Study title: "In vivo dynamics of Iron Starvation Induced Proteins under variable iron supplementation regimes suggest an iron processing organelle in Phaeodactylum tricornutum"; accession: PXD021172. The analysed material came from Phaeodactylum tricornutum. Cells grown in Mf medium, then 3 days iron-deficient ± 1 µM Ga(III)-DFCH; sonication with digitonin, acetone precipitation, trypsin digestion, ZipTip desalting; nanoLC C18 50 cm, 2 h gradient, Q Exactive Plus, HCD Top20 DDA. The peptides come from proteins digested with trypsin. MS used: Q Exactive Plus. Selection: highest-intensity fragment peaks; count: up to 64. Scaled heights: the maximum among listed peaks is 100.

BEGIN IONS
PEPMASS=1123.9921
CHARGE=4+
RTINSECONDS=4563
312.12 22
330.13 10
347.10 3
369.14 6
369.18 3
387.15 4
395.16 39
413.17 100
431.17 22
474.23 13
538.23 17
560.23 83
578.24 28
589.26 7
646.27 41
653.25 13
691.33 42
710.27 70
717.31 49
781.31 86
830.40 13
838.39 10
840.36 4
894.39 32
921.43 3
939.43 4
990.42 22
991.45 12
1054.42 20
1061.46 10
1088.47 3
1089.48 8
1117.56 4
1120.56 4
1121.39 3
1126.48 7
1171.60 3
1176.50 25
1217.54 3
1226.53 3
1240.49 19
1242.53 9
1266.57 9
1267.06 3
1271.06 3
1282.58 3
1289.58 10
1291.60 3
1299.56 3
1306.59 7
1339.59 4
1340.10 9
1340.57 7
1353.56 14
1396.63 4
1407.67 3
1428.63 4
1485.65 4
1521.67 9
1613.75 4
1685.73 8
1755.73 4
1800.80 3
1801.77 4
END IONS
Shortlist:
1) [+42.0106]-ADTTFLFTSESVNEGHPDKFC[+57.0215]DQVSDAVLDAC[+57.0215]IAGDEM[+15.9949]SR: highly likely
Calculated monoisotopic mass: 4491.9417 Da
Error: -0.5 ppm
Intensity explained: 78%
Bond coverage: 16 of 39
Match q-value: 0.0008
From protein: S-adenosylmethionine synthase (PHATRDRAFT_bd913, B7S466)
Residues: 2-41
Taxon: Phaeodactylum tricornutum
Order taken from the database: A1-T3, S9-D22, Q23-D26, A27-V28, D30-A31, E37-R40
Interpreted peaks: b4-H2O at 413.17 | y7 at 781.31 | b5-H2O at 560.23 | y6 at 710.27 | y7-CH4SO at 717.31 | b6 at 691.33 | y6-CH4SO at 646.27 | y8 at 894.39 | b5 at 578.24 | y11-CH4SO at 1176.50 | b3-H2O at 312.12 | b4 at 431.17 | y9-CH4SO at 990.42 | y9 at 1054.42 | y11 at 1240.49 | y4 at 538.23 | y12 at 1353.56 | y8-CH4SO at 830.40 | y5 at 653.25 | y4-CH4SO at 474.23 | b7 at 838.39 | b3 at 330.13 | y10-CH4SO at 1061.46 | y5-CH4SO at 589.26 | b8 at 939.43 | b26++ at 1485.65 | b8-H2O at 921.43 | b22++ at 1271.06 | internal DAC[+57.0215] at 347.10